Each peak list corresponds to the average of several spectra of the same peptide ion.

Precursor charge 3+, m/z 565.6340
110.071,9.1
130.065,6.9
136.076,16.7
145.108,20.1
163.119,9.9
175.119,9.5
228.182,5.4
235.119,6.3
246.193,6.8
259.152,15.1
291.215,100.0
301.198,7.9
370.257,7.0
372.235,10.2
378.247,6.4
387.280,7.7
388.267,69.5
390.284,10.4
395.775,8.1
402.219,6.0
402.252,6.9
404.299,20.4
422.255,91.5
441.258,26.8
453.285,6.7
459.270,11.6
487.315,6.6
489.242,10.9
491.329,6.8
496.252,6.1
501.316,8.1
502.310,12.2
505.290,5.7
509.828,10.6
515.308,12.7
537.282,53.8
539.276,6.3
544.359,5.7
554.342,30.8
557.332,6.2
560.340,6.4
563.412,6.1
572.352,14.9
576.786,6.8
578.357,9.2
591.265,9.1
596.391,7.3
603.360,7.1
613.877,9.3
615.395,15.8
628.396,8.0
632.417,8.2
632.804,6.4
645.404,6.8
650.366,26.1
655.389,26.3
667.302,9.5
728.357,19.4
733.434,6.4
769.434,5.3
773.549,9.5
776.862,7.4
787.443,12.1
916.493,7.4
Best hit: [iTRAQ4plex]-NISLTNEEIDMK[iTRAQ4plex]
Estimated probability: 99%
Lower-ranked matches: n/a
Chemical formula: C66[13C]6H123N17[15N]2O25S
Matched intensity: 49%
Bonds covered: 10 of 11
Order not shown by the fragments: T5-N6
Peak identities:
291.22: y1+
422.26: y2+
537.28: y3+
554.34: b4-H2O+
441.26: b3-H2O+
655.39: b5-H2O+
650.37: y4+
145.11: cleaved tag
259.15: b1+
572.35: b4+
787.44: b6+
459.27: b3+
372.24: b2+
916.49: b7+
544.36: a4+
769.43: b6-H2O+

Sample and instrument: The sample was prepared from Plasmodium falciparum. For these spectra the fragmentation method was HCD.